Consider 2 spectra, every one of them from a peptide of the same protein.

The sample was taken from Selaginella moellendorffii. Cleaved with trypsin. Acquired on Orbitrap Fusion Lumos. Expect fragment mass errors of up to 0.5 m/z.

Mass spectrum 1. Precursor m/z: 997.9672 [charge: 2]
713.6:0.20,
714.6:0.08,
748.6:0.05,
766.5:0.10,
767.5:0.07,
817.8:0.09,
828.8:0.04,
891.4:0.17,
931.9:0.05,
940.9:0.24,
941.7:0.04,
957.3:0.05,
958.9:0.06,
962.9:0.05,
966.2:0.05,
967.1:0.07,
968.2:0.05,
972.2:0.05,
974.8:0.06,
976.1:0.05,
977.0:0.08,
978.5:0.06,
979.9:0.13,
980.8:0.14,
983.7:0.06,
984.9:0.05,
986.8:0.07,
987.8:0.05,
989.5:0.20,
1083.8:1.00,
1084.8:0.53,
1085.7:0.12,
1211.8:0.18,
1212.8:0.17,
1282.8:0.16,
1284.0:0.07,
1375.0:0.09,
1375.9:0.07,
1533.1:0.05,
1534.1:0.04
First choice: DVFTGTYKPSADFNGGYR
Match probability: 0.99
Ions assigned: y6 at 713.6, y6 isotope at 714.6, b7-H2O at 766.5, y15++ at 817.8, y7 at 828.8, y16++ at 891.4, y17++ at 940.9, y9 at 986.8, y9 isotope at 987.8, y10 at 1083.8, y10 isotope at 1084.8, y11 at 1211.8, b12 at 1282.8, b12 isotope at 1284.0, y12 at 1375.0, y12 isotope at 1375.9, y14 at 1533.1, y14 isotope at 1534.1

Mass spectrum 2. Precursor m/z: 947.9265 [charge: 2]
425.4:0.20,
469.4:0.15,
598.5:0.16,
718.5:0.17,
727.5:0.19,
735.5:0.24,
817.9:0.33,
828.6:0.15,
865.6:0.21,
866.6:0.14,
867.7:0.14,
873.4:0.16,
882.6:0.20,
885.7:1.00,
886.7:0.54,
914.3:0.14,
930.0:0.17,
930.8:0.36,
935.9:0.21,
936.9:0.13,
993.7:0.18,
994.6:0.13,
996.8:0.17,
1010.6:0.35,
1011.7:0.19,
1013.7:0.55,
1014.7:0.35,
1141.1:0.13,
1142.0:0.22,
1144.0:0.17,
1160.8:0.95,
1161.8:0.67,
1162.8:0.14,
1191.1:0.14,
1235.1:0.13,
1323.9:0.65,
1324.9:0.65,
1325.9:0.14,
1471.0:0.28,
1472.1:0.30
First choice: FNYFYFQGTEEFFR
Match probability: 0.99
Ions assigned: b3 at 425.4, y3 at 469.4, y4 at 598.5, b5-NH3 at 718.5, y5 at 727.5, b5 at 735.5, y12++ at 817.9, y6 at 828.6, b6-NH3 at 865.6, b6-NH3 isotope at 866.6, y7-H2O at 867.7, b6 at 882.6, y7 at 885.7, y7 isotope at 886.7, b7-NH3 at 993.7, b7-NH3 isotope at 994.6, b7 at 1010.6, b7 isotope at 1011.7, y8 at 1013.7, y8 isotope at 1014.7, y9 at 1160.8, y9 isotope at 1161.8, y10 at 1323.9, y10 isotope at 1324.9, y11 at 1471.0, y11 isotope at 1472.1

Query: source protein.
etheroleic acid synthase (CYP74J1, D8T6U4).

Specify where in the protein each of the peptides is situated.
FNYFYFQGTEEFFR (74-87), DVFTGTYKPSADFNGGYR (136-153).

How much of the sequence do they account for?
Out of 509 residues, 32; that is 6%.